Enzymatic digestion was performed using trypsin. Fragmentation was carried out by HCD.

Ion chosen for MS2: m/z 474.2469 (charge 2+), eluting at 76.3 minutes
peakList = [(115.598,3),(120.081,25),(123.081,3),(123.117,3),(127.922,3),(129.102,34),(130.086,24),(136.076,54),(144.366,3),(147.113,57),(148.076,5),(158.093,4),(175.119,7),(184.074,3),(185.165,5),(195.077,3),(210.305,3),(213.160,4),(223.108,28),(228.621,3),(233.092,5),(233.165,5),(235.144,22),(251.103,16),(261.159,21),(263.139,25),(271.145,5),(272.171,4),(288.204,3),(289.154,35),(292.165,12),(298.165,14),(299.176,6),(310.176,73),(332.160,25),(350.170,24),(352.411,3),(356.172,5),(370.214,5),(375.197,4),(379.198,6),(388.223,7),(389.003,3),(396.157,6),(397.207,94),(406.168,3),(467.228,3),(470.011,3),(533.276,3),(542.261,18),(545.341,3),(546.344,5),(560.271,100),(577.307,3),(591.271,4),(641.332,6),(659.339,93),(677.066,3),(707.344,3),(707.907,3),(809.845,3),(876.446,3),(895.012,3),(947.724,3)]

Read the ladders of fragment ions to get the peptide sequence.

Converting the precursor at m/z 474.2469 (2+) to neutral mass gives 946.479 Da.

Beginning at water plus a proton (19.018), read the y ions from the C-terminus:
y1 147.113: +128.095 = K
y2 310.176: +163.063 = Y
y3 397.207: +87.031 = S
y4 560.271: +163.064 = Y
y5 659.339: +99.068 = V
Interval from the last y ion to the full peptide (MH+): 288.15 = residues not identified by this step

From the N-terminus, the b series, with one proton (1.007) as its origin:
b ion 289.154: +288.147 = residues not identified by this step
b ion 388.223: +99.069 = V

From these steps alone: [288.147]VYSYK.

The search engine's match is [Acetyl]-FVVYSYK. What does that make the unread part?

The gap of 288.147 is [Acetyl]-FV, calculated 288.147.
Whole peptide: calculated 946.480 Da, measured 946.479.

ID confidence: 0.99
Labelled peaks:
560.271,y4
397.207,y3
659.339,y5
310.176,y2
147.113,y1
136.076,imm Y
289.154,b2
129.102,y1-H2O
223.108,int. YS-CO
263.139,int. VY
332.160,int. VYS-H2O
120.081,imm F
350.170,int. VYS
130.086,y1-NH3
235.144,int. VY-CO
261.159,a2
542.261,y4-H2O
251.103,int. YS
292.165,y2-H2O
388.223,b3
641.332,y5-H2O
379.198,y3-H2O
271.145,b2-H2O
370.214,b3-H2O
233.092,int. YS-H2O
533.276,b4-H2O